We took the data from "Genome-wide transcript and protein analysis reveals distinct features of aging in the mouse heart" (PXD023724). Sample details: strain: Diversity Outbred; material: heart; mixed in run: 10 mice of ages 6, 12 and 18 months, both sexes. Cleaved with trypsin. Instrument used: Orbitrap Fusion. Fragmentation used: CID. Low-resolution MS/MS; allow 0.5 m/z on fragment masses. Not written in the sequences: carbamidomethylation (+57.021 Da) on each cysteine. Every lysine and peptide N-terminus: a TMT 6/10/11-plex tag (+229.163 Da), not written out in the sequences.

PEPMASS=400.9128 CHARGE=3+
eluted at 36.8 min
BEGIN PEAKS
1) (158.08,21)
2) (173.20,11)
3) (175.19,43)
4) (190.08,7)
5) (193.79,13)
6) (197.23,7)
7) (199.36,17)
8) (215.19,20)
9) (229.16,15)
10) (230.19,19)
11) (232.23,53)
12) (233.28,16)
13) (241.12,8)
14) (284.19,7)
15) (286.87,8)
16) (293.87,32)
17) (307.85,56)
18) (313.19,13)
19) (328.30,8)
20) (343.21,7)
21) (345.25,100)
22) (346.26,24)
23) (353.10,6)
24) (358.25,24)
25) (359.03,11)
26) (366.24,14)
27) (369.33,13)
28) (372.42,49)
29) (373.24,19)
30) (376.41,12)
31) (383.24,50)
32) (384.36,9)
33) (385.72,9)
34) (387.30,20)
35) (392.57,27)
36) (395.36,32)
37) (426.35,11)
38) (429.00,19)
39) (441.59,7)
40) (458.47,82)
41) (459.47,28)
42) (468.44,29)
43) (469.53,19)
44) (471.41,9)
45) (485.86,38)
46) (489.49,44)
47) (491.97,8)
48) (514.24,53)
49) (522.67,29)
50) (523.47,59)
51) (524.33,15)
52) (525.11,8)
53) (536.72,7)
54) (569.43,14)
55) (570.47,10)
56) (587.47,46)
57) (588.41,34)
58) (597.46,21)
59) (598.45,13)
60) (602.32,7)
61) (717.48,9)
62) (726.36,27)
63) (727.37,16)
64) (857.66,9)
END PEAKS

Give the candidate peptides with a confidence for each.
DLEALVRR
Certainty: 95%

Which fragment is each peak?
y1-NH3 at 158.08; y1 at 175.19; y5^2 at 307.85; b1 at 345.25; y6^2 at 372.42; p-H2O^3 at 395.36; y7^2 at 429.00; b2 at 458.47; b2 isotope at 459.47; b7^2 at 514.24; b3-H2O at 569.43; b3 at 587.47

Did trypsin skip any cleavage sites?
Yes; the enzyme missed 1, after R7.